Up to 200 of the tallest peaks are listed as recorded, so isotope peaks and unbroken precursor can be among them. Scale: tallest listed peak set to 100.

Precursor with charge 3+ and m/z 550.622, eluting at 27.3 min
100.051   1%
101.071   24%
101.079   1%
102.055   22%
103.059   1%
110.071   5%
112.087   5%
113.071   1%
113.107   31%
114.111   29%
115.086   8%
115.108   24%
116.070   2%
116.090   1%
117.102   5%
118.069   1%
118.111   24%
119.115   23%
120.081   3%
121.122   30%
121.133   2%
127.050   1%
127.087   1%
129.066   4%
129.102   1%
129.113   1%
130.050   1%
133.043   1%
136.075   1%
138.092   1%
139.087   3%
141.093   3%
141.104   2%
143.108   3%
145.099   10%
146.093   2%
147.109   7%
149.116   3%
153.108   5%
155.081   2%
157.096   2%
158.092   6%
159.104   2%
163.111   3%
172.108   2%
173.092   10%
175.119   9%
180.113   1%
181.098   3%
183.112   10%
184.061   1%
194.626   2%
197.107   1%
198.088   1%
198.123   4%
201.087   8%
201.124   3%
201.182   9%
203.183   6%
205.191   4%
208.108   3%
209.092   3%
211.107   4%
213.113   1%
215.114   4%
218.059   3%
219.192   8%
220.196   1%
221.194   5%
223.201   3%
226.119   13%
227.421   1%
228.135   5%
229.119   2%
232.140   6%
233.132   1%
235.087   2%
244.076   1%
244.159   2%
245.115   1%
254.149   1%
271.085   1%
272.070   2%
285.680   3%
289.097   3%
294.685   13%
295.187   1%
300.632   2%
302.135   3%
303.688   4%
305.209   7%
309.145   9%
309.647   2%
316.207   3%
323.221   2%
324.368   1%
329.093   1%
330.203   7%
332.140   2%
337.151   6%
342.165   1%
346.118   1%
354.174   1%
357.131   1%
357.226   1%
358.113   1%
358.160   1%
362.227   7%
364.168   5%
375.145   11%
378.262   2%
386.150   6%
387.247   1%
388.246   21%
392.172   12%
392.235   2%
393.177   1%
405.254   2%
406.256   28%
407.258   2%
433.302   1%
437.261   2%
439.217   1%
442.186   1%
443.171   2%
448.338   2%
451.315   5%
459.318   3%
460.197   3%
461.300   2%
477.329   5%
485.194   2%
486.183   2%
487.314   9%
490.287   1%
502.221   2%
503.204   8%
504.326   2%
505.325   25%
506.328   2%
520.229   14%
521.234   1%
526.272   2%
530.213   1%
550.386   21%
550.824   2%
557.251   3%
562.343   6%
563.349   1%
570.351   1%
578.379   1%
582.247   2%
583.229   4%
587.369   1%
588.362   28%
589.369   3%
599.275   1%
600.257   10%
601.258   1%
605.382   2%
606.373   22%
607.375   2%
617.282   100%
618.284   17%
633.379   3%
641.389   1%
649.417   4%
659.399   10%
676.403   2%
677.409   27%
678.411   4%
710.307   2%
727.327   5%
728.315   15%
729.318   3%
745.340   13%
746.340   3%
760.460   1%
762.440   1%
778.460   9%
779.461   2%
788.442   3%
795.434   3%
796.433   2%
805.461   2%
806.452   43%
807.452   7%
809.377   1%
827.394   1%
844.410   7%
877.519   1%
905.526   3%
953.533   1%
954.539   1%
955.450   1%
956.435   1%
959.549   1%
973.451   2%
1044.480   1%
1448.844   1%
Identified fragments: immonium Q = 101.071, immonium E = 102.055, immonium E iso1 = 103.059, immonium R-NH3 = 112.087, tag reporter = 113.107, tag reporter = 114.111, tag reporter = 115.108, tag reporter = 117.102, tag reporter = 118.111, tag reporter = 119.115, tag reporter = 121.122, immonium R = 129.113, immonium C(cam) = 133.043, internal TA-H2O = 155.081, y1-NH3+ = 158.092, internal TA = 173.092, y1+ = 175.119, internal VT-H2O = 183.112, internal QP-CO = 198.123, internal AE = 201.087, internal VT = 201.124, internal EV-H2O = 211.107, y2-NH3+ = 215.114, internal C[+57.0215]G = 218.059, internal QP = 226.119, internal VQ = 228.135, internal EV = 229.119, y2+ = 232.140, internal QC[+57.0215] = 289.097, y5-NH3++ = 300.632, internal TAE = 302.135, y5++ = 309.145, y5++ iso1 = 309.647, internal QC[+57.0215]G = 346.118, internal QPQ = 354.174, y3-NH3+ = 375.145, a1+ = 378.262, internal PQC[+57.0215] = 386.150, y3+ = 392.172, y3+ iso1 = 393.177, b1+ = 406.256, b1+ iso1 = 407.258, internal PQC[+57.0215]G = 443.171, a2+ = 477.329, b2-H2O+ = 487.314, y4-H2O+ = 502.221, y4-NH3+ = 503.204, b2+ = 505.325, b2+ iso1 = 506.328, y4+ = 520.229, y4+ iso1 = 521.234, a3+ = 578.379, b3-H2O+ = 588.362, b3-H2O+ iso1 = 589.369, y5-NH3+ = 600.257, y5-NH3+ iso1 = 601.258, b3+ = 606.373, b3+ iso1 = 607.375, y5+ = 617.282, y5+ iso1 = 618.284, a4+ = 649.417, b4-H2O+ = 659.399, b4+ = 677.409, b4+ iso1 = 678.411, y6-NH3+ = 728.315, y6-NH3+ iso1 = 729.318, y6+ = 745.340, y6+ iso1 = 746.340, a5+ = 778.460, a5+ iso1 = 779.461, b5-H2O+ = 788.442, b5+ = 806.452, b5+ iso1 = 807.452, y7-NH3+ = 827.394, y7+ = 844.410, b6+ = 905.526, y8-H2O+ = 955.450, y8-NH3+ = 956.435, y8+ = 973.451, y9+ = 1044.480
Rank 1: [+304.2054]-TVTAEVQPQC[+57.0215]GR
Conf.: 0.99
Could also be: none
Monoisotopic mass: 1648.8510 Da | Matched intensity: 70% | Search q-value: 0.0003 | Protein match: procollagen-proline 3-dioxygenase (P3H1, A0A452DXU4) | Species: Capra hircus | Order not fixed by the main ion series: none

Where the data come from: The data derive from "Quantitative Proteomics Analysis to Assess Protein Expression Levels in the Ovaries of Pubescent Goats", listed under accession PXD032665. The specimen is from Capra hircus. Proteolysis was carried out with trypsin. The measurements were made on Q Exactive HF.